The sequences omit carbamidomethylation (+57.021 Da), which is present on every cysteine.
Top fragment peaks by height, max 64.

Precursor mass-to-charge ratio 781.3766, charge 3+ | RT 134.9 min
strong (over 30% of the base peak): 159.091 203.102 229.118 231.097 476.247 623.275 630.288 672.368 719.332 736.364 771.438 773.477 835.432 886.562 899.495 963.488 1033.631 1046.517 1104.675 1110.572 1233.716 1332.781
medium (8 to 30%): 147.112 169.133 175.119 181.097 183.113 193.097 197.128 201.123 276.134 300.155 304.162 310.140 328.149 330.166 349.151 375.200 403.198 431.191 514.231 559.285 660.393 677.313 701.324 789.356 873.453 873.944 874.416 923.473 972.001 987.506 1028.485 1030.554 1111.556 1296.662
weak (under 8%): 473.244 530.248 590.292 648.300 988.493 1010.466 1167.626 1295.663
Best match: EVGYQAAPTEWFQVLM[Oxidation]TAER
ID confidence: 99%
Modified residues: oxidation on M16; Chemical formula: C105H156N26O33S; Calculated monoisotopic mass: 2341.1049 Da; Precursor mass error: +1.3 ppm; Intensity explained: 54%; Bond coverage: 12 of 19; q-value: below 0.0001; Protein: Uncharacterized protein (B9G79_04970, A0A1Z3N688); Residues: 35-54; Neutral mass: 2341.108 Da; Residues the ladder does not order: E1-V2, G3-A6, P8-W11
Fragment annotation: {"immonium W": 159.091, "y1": 175.119, "a2": 201.123, "b2": 229.118, "y2": 304.162, "internal PTE-H2O": 310.140, "internal PTE": 328.149, "internal GYQ": 349.151, "y3": 375.200, "b4-H2O": 431.191, "y8-H2O 2+": 473.244, "y4": 476.247, "internal PTEW": 514.231, "y5-CH4SO": 559.285, "y5": 623.275, "b6-H2O": 630.288, "b6": 648.300, "y6-CH4SO": 672.368, "b7-H2O": 701.324, "b7": 719.332, "y6": 736.364, "y7-CH4SO": 771.438, "internal PTEWFQ": 789.356, "y7": 835.432, "y15-H2O 2+": 874.416, "y8-CH4SO": 899.495, "y8": 963.488, "b10-H2O": 1028.485, "y9": 1110.572}

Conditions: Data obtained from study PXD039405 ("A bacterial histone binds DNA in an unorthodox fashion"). Experimental condition: organism: Bdellovibrio bacteriovorus; material: cells; extract: whole cell extract; method: Q Exactive, HCD, 120 min gradient. The peptides come from proteins digested with trypsin. Fragmentation technique: HCD.